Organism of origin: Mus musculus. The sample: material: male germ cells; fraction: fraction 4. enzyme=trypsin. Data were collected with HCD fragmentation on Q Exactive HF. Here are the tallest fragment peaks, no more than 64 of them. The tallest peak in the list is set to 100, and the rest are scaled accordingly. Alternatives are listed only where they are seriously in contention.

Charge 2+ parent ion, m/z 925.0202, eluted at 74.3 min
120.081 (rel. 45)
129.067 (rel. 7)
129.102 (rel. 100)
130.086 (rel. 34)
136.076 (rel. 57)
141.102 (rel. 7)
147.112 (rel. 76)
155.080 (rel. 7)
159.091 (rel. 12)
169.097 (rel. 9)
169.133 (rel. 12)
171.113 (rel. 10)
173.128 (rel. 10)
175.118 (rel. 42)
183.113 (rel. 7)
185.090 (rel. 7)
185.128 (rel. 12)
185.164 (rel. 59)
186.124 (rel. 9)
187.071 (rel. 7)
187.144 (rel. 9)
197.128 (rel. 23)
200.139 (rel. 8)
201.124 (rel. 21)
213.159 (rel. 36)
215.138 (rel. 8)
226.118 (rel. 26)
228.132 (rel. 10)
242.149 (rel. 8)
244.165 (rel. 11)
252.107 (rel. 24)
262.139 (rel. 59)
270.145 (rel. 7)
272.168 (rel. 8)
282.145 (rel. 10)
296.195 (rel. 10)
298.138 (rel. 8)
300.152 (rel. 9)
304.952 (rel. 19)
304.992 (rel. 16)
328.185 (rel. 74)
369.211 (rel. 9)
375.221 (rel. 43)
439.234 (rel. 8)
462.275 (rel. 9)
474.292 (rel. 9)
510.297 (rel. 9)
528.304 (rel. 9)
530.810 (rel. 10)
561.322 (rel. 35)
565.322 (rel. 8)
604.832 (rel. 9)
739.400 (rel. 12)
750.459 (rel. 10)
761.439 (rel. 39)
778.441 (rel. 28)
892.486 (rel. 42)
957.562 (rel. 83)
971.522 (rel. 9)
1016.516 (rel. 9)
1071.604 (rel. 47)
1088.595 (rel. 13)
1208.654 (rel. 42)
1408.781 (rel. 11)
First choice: LVDISLHNPVSISVLDK
Probability: 99%
Mods: none
Formula: C83H141N21O26
Error: -5.3 ppm
Measured neutral mass: 1848.026 Da
Order not shown by the fragments: L1-V2, P9-V10, S11-I12
Fragment matches:
  129.102 y1-H2O
  130.086 y1-NH3
  147.112 y1
  169.133 PV-CO internal
  173.128 IS-CO internal
  183.113 IS-H2O internal
  185.164 a2
  197.128 PV internal
  201.124 IS internal
  213.159 b2
  252.107 HN internal
  262.139 y2
  328.185 b3
  375.221 y3
  474.292 y4
  510.297 b5-H2O
  528.304 b5
  561.322 y5
  604.832 y11++
  761.439 y7
  778.441 b7
  892.486 b8
  957.562 y9
  971.522 b9-H2O
  1071.604 y10
  1088.595 b10
  1208.654 y11
  1408.781 y13